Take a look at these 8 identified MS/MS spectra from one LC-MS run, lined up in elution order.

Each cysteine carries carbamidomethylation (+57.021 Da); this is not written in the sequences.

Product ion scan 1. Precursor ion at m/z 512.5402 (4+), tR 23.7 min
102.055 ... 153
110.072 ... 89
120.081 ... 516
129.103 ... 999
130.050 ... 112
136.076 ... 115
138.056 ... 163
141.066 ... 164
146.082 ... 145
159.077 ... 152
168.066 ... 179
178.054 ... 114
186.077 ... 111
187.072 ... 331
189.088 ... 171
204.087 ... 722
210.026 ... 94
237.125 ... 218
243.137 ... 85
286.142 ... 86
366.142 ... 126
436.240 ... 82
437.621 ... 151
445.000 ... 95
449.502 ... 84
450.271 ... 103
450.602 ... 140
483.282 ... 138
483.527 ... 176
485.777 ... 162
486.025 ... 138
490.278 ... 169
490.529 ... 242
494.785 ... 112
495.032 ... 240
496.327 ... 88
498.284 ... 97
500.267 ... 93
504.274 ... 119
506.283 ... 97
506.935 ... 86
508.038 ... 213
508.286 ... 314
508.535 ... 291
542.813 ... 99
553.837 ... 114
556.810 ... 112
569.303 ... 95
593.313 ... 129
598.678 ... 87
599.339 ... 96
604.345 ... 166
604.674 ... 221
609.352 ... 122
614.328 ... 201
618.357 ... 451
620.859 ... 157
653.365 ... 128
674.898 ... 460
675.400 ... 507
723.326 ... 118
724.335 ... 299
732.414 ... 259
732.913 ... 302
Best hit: VRTQEKEQIKTLNNKFA
Probability correct: 99%
Chemical formula: C89H151N27O28 | Precursor error: +4.6 ppm | Residues the ladder does not order: V1-E5, T11-L12, N13-K15, F16-A17
Marked peaks: y2 +FA = 237.125; y5 +NNK = 593.313; y11(2+) = 653.365; b5 = 614.328; b7(2+) +KE = 436.240; b8(2+) +Q = 500.267; b9(2+) +I = 556.810; b10(2+) +K = 620.859; b15(3+) = 604.345; parent-H2O(4+) = 508.038; parent-NH3(4+) = 508.286; imm E = 102.055; imm F = 120.081; parent-NH3(4+) iso1 = 508.535; b15(3+) iso1 = 604.674

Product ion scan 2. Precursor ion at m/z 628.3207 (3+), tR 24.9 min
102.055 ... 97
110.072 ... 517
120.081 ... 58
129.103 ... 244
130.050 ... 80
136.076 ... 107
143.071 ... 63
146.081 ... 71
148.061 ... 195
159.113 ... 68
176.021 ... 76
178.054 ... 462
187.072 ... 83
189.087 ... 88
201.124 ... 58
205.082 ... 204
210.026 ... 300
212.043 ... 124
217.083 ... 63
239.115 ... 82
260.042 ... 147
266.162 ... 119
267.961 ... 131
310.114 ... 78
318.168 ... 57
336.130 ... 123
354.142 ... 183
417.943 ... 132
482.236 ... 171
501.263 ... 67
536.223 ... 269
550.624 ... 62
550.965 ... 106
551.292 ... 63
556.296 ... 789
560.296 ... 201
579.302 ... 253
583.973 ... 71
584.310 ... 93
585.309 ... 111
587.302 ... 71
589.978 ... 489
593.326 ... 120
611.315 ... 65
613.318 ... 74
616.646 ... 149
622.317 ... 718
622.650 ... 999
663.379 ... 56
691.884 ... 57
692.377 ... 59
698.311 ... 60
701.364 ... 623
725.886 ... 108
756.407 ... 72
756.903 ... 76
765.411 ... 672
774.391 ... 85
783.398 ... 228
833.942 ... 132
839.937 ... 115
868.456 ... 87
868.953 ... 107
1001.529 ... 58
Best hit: DTHKSEIAHRFKDLGE
Probability correct: 99%
Chemical formula: C81H127N25O27 | Precursor error: +3.7 ppm | Residues the ladder does not order: S5-E6, I7-A8, H9-K12
Marked peaks: y1 +E = 148.061; y2 +G = 205.082; y3 +L = 318.168; y8 = 1001.529; y8(2+) = 501.263; y10(2+) +IA = 593.326; y12(2+) +SE = 701.364; y13(2+) +K = 765.411; y14(2+) +H = 833.942; y14(3+) = 556.296; y15(3+) +T = 589.978; b2 +DT = 217.083; b3 +H = 354.142; b4 +K = 482.236; b6 +SE = 698.311; b12(2+) = 725.886; b13(2+) +D = 783.398; b14(2+) +L = 839.937; b15(2+) +G = 868.456; y1-H2O = 130.050; y2-H2O = 187.072; y13-H2O(2+) = 756.407; y13-NH3(2+) = 756.903; b3-H2O = 336.130; b10-H2O(2+) = 579.302; b13-H2O(2+) = 774.391; a2 = 189.087; parent-H2O(3+) = 622.317; parent-NH3(3+) = 622.650; TH internal = 239.115; HK internal = 266.162; imm E = 102.055; imm H = 110.072; imm F = 120.081; b15(2+) iso1 = 868.953

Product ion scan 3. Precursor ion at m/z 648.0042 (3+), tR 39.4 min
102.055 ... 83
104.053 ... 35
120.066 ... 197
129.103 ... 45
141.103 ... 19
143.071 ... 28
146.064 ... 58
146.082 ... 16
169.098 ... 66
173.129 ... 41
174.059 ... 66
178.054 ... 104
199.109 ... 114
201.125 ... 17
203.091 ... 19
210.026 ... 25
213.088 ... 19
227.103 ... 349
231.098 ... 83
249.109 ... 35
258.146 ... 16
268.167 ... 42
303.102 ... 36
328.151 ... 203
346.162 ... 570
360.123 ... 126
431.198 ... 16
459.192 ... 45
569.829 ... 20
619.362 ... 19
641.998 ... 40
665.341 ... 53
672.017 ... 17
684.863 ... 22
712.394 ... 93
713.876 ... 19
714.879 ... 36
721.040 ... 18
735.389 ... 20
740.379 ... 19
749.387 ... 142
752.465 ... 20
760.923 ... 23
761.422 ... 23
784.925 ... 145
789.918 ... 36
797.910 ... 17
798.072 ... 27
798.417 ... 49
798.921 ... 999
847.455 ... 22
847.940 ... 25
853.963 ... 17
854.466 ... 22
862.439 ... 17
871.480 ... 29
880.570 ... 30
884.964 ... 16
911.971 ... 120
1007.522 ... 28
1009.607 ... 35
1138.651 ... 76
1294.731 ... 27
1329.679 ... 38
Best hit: [Acetyl]-MEGVEEKKKEVPAVPET
Probability correct: 99%
Chemical formula: C84H140N20O30S | Precursor error: +7.3 ppm | Residues the ladder does not order: E5-E10, P12-A13
Marked peaks: y1 +T = 120.066; y2 +E = 249.109; y3 +P = 346.162; y7 = 712.394; b1 +[Acetyl]-M = 174.059; b2 +E = 303.102; b3 +G = 360.123; b4 +V = 459.192; b11 = 1329.679; b11(2+) = 665.341; b13(2+) +PA = 749.387; b14(2+) +V = 798.921; b15(2+) +P = 847.455; b16(2+) +E = 911.971; y1-H2O = 102.055; y2-H2O = 231.098; y3-H2O = 328.151; b13-H2O(2+) = 740.379; b14-H2O(2+) = 789.918; a1 = 146.064; a4 = 431.198; parent-H2O(3+) = 641.998; PA-CO internal = 141.103; PA internal = 169.098; PE-CO internal = 199.109; PE internal = 227.103; EK internal = 258.146; VPA internal = 268.167; imm M = 104.053

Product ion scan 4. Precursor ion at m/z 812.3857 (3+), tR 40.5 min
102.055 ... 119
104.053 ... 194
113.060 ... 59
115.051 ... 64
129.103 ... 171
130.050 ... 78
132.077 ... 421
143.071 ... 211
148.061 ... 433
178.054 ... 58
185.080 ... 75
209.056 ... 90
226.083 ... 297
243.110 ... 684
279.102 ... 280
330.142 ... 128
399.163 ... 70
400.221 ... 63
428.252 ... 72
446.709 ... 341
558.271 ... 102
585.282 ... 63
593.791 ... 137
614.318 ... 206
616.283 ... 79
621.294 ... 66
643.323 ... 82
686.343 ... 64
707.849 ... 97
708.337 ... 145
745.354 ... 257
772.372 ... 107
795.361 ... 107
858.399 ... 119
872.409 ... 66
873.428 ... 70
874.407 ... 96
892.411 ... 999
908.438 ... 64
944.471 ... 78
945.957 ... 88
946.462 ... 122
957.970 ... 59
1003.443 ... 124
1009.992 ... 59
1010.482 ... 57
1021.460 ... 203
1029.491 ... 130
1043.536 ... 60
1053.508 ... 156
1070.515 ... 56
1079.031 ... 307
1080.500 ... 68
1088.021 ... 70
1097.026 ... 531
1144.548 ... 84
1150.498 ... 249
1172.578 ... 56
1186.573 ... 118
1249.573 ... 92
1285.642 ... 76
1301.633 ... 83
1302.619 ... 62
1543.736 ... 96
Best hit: NQSSQAELKEAVEEPSSKDVME
Probability correct: 99%
Chemical formula: C99H163N27O42S | Precursor error: +7.5 ppm | Residues the ladder does not order: N1-Q2, A6-L8, K9-E10, K18-D19
Marked peaks: y1 +E = 148.061; y2 +M = 279.102; y5 +KDV = 621.294; y7 +SS = 795.361; y8 +P = 892.411; y8(2+) = 446.709; y9 +E = 1021.460; y10 +E = 1150.498; y11 +V = 1249.573; y17(2+) = 945.957; y18(2+) +Q = 1009.992; y19(2+) +S = 1053.508; y20(2+) +S = 1097.026; b2 +NQ = 243.110; b3 +S = 330.142; b8 = 858.399; b10(2+) +KE = 558.271; b11 +A = 1186.573; b11(2+) = 593.791; b12 +V = 1285.642; b12(2+) = 643.323; b13(2+) +E = 707.849; b14 +E = 1543.736; b14(2+) = 772.372; b19(2+) = 1029.491; b20(2+) +V = 1079.031; b21(2+) +M = 1144.548; y1-H2O = 130.050; y8-H2O = 874.407; y9-H2O = 1003.443; y11-H2O(2+) = 616.283; y20-H2O(2+) = 1088.021; b2-NH3 = 226.083; b4-H2O = 399.163; b11-NH3(2+) = 585.282; b20-NH3(2+) = 1070.515; PSSK internal = 400.221; KEAV internal = 428.252; PSSKDV internal = 614.318; imm E = 102.055; imm M = 104.053; y17(2+) iso1 = 946.462

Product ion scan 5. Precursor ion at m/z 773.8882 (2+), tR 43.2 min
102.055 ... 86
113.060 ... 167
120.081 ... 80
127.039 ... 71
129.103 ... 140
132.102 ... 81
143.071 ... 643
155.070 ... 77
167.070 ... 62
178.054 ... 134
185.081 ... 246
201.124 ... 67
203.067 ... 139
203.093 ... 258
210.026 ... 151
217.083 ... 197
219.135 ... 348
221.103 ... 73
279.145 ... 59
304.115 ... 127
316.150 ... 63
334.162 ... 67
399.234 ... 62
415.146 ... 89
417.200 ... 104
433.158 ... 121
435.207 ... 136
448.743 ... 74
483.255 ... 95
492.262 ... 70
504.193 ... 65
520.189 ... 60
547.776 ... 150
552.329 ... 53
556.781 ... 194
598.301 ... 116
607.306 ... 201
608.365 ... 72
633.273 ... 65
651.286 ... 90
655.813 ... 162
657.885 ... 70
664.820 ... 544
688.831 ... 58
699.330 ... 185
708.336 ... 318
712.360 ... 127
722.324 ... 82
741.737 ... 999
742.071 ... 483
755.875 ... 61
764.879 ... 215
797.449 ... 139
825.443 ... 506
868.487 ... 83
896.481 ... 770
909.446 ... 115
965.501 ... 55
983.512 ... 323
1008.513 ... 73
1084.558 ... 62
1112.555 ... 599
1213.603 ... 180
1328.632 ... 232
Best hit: LGPRQCIASETDSL
Probability correct: 90%
Chemical formula: C63H107N19O24S | Precursor error: +10.4 ppm | Residues the ladder does not order: L1-G2, P3-Q5
Marked peaks: y1 +L = 132.102; y2 +S = 219.135; y3 +D = 334.162; y4 +T = 435.207; y6 +SE = 651.286; y7 +A = 722.324; y12(2+) = 688.831; b5 = 552.329; b6 +C = 712.360; b7 +I = 825.443; b8 +A = 896.481; b8(2+) = 448.743; b9 +S = 983.512; b9(2+) = 492.262; b10 +E = 1112.555; b10(2+) = 556.781; b11 +T = 1213.603; b11(2+) = 607.306; b12 +D = 1328.632; b12(2+) = 664.820; b13(2+) +S = 708.336; y2-H2O = 201.124; y3-H2O = 316.150; y4-H2O = 417.200; y6-H2O = 633.273; b9-H2O = 965.501; b9-H2O(2+) = 483.255; b10-H2O(2+) = 547.776; b11-H2O(2+) = 598.301; b12-H2O(2+) = 655.813; b13-H2O(2+) = 699.330; a7 = 797.449; a8 = 868.487; a10 = 1084.558; parent-H2O(2+) = 764.879; DS internal = 203.067; SE internal = 217.083; TDS internal = 304.115; SETD internal = 433.158; imm E = 102.055

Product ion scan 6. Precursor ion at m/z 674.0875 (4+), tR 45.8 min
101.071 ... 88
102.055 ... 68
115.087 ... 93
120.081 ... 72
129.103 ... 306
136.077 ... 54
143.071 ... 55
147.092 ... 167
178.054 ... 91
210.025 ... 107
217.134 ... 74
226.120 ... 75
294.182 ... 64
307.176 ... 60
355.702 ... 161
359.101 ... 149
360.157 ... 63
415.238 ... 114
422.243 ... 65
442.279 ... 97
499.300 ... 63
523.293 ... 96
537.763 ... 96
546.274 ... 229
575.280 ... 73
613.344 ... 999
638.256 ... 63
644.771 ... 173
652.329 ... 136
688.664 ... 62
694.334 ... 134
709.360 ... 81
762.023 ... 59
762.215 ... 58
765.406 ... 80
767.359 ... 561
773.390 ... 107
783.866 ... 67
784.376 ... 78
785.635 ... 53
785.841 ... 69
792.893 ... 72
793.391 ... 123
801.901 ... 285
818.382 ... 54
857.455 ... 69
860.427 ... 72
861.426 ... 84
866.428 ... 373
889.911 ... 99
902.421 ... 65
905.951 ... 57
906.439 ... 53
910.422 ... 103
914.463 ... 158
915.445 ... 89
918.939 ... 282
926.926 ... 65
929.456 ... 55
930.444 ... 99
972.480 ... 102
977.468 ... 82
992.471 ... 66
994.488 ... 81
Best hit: SRVVGNPFDSKTEQGPQVDETQFK
Probability correct: 99%
Chemical formula: C116H181N33O41 | Precursor error: +4.3 ppm | Residues the ladder does not order: S1-V3, S10-E13, F23-K24
Marked peaks: y2 +FK = 294.182; y3 +Q = 422.243; y4 +T = 523.293; y5 +E = 652.329; y6 +D = 767.359; y7 +V = 866.428; y8 +Q = 994.488; y9(2+) +P = 546.274; y15(2+) = 861.426; y16(2+) +D = 918.939; y17(2+) +F = 992.471; y18(3+) +P = 694.334; y21(3+) +VGN = 784.376; b4 = 442.279; b5 +G = 499.300; b6 +N = 613.344; b6(2+) = 307.176; b7(2+) +P = 355.702; b13(2+) = 709.360; b14(2+) +Q = 773.390; b15(2+) +G = 801.901; b17(2+) +PQ = 914.463; y1-H2O = 129.103; y8-NH3 = 977.468; y9-NH3(2+) = 537.763; y16-NH3(2+) = 910.422; b15-H2O(2+) = 792.893; b15-NH3(2+) = 793.391; b17-NH3(2+) = 905.951; PQ internal = 226.120; PFD internal = 360.157; PFDSK internal = 575.280; imm Q = 101.071; imm E = 102.055; imm F = 120.081

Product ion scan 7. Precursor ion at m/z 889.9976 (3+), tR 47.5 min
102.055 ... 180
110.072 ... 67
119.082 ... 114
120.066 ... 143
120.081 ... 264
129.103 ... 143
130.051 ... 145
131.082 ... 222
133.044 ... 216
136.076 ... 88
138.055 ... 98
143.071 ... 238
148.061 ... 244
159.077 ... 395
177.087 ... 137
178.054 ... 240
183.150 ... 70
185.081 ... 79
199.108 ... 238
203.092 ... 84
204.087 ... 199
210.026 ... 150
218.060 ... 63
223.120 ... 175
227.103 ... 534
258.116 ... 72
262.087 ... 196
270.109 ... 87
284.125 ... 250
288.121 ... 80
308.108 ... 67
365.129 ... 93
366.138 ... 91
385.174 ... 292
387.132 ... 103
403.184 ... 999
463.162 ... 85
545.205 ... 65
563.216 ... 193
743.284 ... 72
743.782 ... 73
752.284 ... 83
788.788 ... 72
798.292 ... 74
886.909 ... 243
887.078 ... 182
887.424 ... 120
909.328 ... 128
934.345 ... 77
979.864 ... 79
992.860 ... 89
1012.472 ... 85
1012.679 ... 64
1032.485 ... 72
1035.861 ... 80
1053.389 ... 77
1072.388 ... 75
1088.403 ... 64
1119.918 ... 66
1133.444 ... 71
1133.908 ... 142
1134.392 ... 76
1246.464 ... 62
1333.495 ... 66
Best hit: TCSNPQHSCSSSCTFGCFCPEGT
Probability correct: 90%
Chemical formula: C104H154N32O41S5 | Precursor error: +5.9 ppm | Residues the ladder does not order: T1-C2, S3-N4, P5-C9, C13-F18, P20-E21
Marked peaks: y1 +T = 120.066; y2 +G = 177.087; y4 +PE = 403.184; y5 +C = 563.216; b2 +TC = 262.087; b4 +SN = 463.162; b9 = 1072.388; b11 +SS = 1246.464; b12 +S = 1333.495; b18(2+) = 1053.389; y1-H2O = 102.055; y2-H2O = 159.077; y3-H2O = 288.121; y4-H2O = 385.174; y5-H2O = 545.205; y8-H2O = 909.328; b14-H2O(2+) = 788.788; PEG internal = 284.125; FGC internal = 365.129; CPE internal = 387.132; imm H = 110.072; imm F = 120.081; imm C(cam) = 133.044

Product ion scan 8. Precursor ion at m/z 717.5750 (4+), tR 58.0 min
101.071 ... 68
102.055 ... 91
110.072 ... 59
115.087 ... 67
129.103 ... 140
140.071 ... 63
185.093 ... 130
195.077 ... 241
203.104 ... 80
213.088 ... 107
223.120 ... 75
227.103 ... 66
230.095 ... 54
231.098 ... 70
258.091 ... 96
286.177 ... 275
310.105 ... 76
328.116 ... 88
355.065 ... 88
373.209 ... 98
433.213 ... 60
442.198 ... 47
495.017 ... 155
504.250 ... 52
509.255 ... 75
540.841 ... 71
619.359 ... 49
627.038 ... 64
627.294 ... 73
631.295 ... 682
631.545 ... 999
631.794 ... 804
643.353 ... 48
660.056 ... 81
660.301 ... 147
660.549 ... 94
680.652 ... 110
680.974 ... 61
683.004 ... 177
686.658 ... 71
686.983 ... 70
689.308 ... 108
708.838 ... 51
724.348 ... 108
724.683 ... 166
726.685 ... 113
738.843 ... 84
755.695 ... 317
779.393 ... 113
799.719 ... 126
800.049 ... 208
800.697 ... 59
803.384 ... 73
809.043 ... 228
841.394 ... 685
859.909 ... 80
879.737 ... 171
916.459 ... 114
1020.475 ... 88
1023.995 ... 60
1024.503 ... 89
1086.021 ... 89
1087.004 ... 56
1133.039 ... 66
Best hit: ETDPCSMSQLNKVCAETHCSMLLR
Probability correct: 99%
Chemical formula: C114H191N35O41S5 | Precursor error: +5.9 ppm | Residues the ladder does not order: E1-T2, S8-L10, N11-K12, C14-E16, S20-R24
Marked peaks: y5 = 619.359; y6 +C = 779.393; y7 +H = 916.459; y8(2+) +T = 509.255; y11(2+) +CAE = 689.308; y12(2+) +V = 738.843; y14(2+) +NK = 859.909; y17(2+) +SQL = 1023.995; y17(3+) = 683.004; y18(3+) +M = 726.685; y19(2+) +S = 1133.039; y19(3+) = 755.695; y20(3+) +C = 809.043; y21(3+) +P = 841.394; y21(4+) = 631.295; y22(3+) +D = 879.737; b2 +ET = 231.098; b2-H2O = 213.088; b3-H2O = 328.116; a1 = 102.055; a2 = 203.104; imm Q = 101.071; imm H = 110.072; y21(4+) iso1 = 631.545; y21(4+) iso2 = 631.794; y17(2+) iso1 = 1024.503

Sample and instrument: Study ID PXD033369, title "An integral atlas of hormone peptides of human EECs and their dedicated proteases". The sample was taken from Homo sapiens. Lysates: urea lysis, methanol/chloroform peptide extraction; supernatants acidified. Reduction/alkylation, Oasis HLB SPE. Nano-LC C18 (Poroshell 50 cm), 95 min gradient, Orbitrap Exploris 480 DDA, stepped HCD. The sample: genotype: wild type. The analysis was done without digesting the sample with a protease. Run on Orbitrap Exploris 480.